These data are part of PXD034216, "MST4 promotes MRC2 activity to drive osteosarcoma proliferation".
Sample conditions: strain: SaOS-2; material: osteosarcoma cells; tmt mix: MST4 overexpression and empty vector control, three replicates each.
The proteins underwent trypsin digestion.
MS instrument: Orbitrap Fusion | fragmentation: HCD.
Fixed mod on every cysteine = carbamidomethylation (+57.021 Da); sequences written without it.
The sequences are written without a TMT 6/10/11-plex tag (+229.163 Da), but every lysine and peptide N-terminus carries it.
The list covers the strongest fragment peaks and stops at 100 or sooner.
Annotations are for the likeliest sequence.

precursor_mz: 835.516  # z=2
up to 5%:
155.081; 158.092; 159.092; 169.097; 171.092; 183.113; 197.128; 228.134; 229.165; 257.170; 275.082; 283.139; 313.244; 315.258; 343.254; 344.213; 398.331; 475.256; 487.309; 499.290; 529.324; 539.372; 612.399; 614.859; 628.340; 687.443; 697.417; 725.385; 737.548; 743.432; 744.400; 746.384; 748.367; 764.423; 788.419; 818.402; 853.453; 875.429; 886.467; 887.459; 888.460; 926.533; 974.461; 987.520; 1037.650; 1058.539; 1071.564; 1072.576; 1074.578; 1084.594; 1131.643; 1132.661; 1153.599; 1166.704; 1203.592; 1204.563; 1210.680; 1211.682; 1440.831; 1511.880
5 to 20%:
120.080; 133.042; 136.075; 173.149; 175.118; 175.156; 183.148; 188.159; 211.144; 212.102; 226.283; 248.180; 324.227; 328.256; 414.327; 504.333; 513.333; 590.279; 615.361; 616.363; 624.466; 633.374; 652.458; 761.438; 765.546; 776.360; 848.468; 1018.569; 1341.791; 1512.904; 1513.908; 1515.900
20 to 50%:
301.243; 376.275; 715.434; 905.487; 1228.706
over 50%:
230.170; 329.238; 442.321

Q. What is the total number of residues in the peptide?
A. The peptide is 11 residues long.

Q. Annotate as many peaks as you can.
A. 376.275 y1 +K; 504.333 y2 +Q; 633.374 y3 +E; 761.438 y4 +Q; 848.468 y5 +S; 905.487 y6 +G; 1018.569 y7 +I; 1131.643 y8 +L; 1228.706 y9 +P; 614.859 y9++; 1341.791 y10 +L; 329.238 b1 +V; 442.321 b2 +L; 539.372 b3 +P; 652.458 b4 +L; 765.546 b5 +I; 1037.650 b8 +GSQ; 1166.704 b9 +E; 487.309 y2-NH3; 615.361 y3-H2O; 744.400 y4-NH3; 888.460 y6-NH3; 1211.682 y9-NH3; 301.243 a1; 414.327 a2; 624.466 a4; 737.548 a5; 183.148 int LP-CO; 211.144 int LP; 324.227 int LPL; 230.170 tag ion

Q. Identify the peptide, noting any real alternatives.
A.
1. VLPLIGSQEQK [99%]

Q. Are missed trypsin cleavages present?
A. No, none.

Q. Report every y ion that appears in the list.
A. y1, y2, y3, y4, y5, y6, y7, y8, y9 and y10.

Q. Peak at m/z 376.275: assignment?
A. Assignment for m/z 376.275: y1, i.e. the last residue (K), charge 1+.